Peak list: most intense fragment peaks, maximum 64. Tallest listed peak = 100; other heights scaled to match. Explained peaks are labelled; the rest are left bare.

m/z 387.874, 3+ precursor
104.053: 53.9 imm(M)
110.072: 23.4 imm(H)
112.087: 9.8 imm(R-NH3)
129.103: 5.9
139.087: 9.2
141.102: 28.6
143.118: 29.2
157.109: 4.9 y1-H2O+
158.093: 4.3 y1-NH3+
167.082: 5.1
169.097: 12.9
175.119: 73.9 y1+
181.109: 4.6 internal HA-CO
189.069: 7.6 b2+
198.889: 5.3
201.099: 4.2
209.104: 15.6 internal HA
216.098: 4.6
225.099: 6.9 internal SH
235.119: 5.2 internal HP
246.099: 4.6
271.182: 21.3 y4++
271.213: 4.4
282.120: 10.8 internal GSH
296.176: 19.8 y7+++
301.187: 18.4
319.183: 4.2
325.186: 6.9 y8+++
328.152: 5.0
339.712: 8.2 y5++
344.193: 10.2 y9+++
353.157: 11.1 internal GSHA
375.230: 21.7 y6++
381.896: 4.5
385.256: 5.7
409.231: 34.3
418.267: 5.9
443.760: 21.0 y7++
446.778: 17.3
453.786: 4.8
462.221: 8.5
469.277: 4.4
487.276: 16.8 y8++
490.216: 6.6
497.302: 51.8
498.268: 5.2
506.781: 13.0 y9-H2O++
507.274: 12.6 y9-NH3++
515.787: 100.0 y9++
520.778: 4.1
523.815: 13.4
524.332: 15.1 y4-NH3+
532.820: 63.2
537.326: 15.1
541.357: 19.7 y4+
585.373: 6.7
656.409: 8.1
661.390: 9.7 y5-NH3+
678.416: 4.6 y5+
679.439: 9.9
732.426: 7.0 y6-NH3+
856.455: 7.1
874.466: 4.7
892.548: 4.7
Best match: MGSHAHPLRR
Conf.: 0.99
Molecular formula: C48H80N20O12S
Cleavages seen: 7 of 9
Protein: Protein PIMREG (PIMREG, Q9BSJ6)
Organism: Homo sapiens

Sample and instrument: Source organism: Homo sapiens. Sample conditions: strain: HEK293; material: cells; fraction: 03. The sample was digested using trypsin. The technique used to fragment the peptides was HCD.